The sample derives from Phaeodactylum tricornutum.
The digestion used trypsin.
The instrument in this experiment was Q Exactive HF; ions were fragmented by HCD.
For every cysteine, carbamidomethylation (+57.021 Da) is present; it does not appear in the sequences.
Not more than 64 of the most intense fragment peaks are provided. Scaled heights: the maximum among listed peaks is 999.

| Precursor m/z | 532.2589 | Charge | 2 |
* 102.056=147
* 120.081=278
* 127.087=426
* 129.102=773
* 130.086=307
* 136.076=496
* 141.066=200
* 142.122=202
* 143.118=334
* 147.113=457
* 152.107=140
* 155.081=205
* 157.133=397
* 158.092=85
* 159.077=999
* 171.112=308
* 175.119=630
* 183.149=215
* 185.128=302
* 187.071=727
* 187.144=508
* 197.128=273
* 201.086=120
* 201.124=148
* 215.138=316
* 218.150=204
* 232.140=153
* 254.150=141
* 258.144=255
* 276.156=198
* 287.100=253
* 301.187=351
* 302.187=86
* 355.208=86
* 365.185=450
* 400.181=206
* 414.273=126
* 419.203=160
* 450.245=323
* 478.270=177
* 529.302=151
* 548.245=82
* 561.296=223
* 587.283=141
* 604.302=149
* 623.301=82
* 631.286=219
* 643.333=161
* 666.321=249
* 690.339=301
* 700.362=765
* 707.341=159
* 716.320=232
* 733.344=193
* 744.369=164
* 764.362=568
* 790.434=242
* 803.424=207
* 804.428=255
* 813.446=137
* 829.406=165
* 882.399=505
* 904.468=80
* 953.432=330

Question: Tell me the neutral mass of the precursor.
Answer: The calculation (m/z − 1.00728) × 2 returns 1062.503 Da.

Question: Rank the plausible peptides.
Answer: DALGNDIM(+15.99)AK
Chance of being right: 0.99

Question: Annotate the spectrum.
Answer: y1-H2O = 129.102, y1-NH3 = 130.086, y1 = 147.113, a2 = 159.077, b2 = 187.071, y2-NH3 = 201.124, y2 = 218.150, int GND = 287.100, y3-CH4SO = 301.187, y3 = 365.185, int LGND = 400.181, y4-CH4SO = 414.273, y4 = 478.270, y5-CH4SO = 529.302, y7-CH4SO = 700.362, y6 = 707.341, y7 = 764.362, y8-CH4SO = 813.446

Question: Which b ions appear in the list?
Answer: b2.

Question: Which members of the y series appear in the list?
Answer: y1, y2, y3, y4, y6 and y7.

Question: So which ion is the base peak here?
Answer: The peak at m/z 159.077 is a2: the first 2 residues (DA), charge 1+, minus CO.

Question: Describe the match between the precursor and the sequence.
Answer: Error +1.6 ppm vs. calculated m/z 532.2581.